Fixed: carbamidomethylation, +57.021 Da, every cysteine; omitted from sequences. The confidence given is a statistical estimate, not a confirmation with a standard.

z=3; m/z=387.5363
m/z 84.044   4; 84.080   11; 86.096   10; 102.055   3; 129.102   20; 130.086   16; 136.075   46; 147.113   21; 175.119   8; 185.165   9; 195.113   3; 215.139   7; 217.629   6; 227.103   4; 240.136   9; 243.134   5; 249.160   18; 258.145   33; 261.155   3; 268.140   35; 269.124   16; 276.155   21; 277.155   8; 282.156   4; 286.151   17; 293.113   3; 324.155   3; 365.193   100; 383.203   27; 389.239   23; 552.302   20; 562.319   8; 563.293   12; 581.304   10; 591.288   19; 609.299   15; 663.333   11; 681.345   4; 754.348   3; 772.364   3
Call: ERPPEYLEK (0.99)
PTMs: none; Chemical formula: C52H81N13O17; Mass error: -0.2 ppm; Bonds covered: 7 of 8; Source protein: NADP-dependent oxidoreductase domain-containing protein (KIW84_057180, A0A9D4X0A7); Protein positions: 124-132; Measured neutral mass: 1159.587 Da
Matched peaks: 84.044 (imm(E-H2O)), 84.080 (imm(K-NH3)), 86.096 (imm(L/I)), 102.055 (a1), 129.102 (y1-H2O), 130.086 (y1-NH3), 136.075 (imm(Y)), 147.113 (y1), 195.113 (int PP), 215.139 (int LE-CO), 227.103 (int PE), 243.134 (int LE), 249.160 (int YL-CO), 258.145 (y2-H2O), 268.140 (b2-H2O), 269.124 (b2-NH3), 276.155 (y2), 277.155 (int YL), 286.151 (b2), 293.113 (int EY), 324.155 (int PPE), 365.193 (b3-H2O), 383.203 (b3), 389.239 (y3), 552.302 (y4), 581.304 (a5), 591.288 (b5-H2O), 609.299 (b5), 663.333 (y5-H2O), 681.345 (y5), 754.348 (b6-H2O), 772.364 (b6)

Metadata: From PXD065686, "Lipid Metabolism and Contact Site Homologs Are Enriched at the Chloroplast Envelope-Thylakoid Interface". The sample comes from Lathyrus oleraceus. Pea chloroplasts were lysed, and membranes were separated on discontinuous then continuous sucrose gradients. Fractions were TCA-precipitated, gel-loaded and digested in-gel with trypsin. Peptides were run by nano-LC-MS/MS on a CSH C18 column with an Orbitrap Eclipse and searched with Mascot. The sample: material: chloroplast membrane fraction; extract: sucrose gradient membrane fraction, in-gel tryptic digest. The protease here was trypsin. Instrument = Orbitrap Eclipse.